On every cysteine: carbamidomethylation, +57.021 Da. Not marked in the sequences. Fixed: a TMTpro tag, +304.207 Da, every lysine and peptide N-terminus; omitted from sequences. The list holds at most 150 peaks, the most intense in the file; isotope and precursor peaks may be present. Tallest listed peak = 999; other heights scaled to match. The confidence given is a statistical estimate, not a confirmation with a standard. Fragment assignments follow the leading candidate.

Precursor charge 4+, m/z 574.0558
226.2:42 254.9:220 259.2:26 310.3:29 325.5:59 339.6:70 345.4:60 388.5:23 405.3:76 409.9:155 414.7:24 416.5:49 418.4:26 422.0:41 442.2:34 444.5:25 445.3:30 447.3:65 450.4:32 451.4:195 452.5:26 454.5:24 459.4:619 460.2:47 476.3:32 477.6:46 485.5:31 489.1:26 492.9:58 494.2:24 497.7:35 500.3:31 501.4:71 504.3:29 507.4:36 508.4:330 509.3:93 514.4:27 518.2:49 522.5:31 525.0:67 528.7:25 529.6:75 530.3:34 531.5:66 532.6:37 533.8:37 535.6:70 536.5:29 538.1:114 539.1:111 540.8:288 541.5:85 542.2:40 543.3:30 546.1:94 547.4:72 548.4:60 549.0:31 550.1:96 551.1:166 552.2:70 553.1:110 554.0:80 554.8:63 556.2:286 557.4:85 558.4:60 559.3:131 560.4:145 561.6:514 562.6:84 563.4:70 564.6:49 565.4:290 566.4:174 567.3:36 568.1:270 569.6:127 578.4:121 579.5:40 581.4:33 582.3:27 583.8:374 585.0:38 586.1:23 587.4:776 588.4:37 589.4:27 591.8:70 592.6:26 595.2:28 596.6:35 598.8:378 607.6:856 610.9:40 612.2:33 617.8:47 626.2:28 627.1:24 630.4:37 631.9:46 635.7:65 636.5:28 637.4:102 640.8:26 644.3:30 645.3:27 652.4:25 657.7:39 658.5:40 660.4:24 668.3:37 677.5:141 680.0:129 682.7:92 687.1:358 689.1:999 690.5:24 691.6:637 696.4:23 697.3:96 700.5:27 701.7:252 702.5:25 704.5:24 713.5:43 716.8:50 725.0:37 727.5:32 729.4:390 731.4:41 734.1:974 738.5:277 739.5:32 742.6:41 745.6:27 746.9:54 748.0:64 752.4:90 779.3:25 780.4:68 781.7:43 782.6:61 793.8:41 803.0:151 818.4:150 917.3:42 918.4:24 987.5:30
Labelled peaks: b(2) = 447.3; b(6)++ or y(11)+++ = 459.4; b(3) = 560.4; parent-H2O++++ = 569.6; y(10)++ = 607.6; y(11)-H2O++ = 680.0; y(11)++ or b(4) = 689.1; y(12)++ = 738.5; y(13)++ = 803.0; b(5) = 818.4
Best candidate: AALEEVYPDLTPEETRR
Assignment confidence: fairly high
Theoretical neutral mass: 2292.1922 Da | Error: +0.8 ppm | Explained intensity: 21% | Organism: Homo sapiens

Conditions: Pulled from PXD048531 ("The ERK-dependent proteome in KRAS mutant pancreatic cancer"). The biological source of the sample is Homo sapiens. Experimental condition: material: cultured cells; health: pancreatic ductal adenocarcinoma (KRAS mutant); extract: total peptides (global proteome); multiplexed conditions: SCH772984 1 uM vs vehicle (DMSO), 1 h and 24 h; fraction: 8. The protease here was trypsin. Spectra from Orbitrap Fusion Lumos, fragmentation method CID. The fragment scans are low resolution (about ±0.5 m/z).